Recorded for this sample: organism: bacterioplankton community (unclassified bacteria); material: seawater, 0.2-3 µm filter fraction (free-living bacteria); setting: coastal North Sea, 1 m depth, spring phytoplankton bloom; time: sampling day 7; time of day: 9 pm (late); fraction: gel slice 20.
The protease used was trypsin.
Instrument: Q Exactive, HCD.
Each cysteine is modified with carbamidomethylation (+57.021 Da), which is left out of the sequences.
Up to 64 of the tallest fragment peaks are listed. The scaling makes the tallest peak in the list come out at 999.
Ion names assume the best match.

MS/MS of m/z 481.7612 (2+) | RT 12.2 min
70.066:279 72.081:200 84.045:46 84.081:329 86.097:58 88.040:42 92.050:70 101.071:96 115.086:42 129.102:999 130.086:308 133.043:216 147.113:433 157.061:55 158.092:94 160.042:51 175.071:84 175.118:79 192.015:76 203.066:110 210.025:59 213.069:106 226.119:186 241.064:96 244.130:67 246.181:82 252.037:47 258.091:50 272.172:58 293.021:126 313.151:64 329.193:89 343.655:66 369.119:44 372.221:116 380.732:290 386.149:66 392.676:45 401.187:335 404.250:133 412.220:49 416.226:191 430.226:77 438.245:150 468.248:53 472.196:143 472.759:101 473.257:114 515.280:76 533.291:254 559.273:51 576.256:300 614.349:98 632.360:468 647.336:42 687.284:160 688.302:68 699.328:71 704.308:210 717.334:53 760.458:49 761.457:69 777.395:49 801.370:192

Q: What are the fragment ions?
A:
mz,ion
147.113,y1
246.181,y2
404.250,y4
533.291,y5
632.360,y6
760.458,y7
380.732,y7^2+
438.245,y8^2+
203.066,b2
430.226,b4
559.273,b5
717.334,b7
129.102,y1-18
130.086,y1-17
515.280,y5-18
614.349,y6-18
372.221,y7-17^2+
313.151,b3-18
412.220,b4-18
699.328,b7-18
175.071,a2
472.759,prec-18^2+
72.081,Imm-V
84.045,Imm-E-18
84.081,Imm-K-17
88.040,Imm-D
473.257,prec-18^2+ M+1

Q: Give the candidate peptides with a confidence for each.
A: SDKVEGTVK, 99%

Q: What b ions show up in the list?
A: b2, b4, b5 and b7.

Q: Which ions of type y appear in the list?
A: y1, y2, y4, y5, y6, y7 and y8.

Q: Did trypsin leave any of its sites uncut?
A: Count: 1. Location: after K3.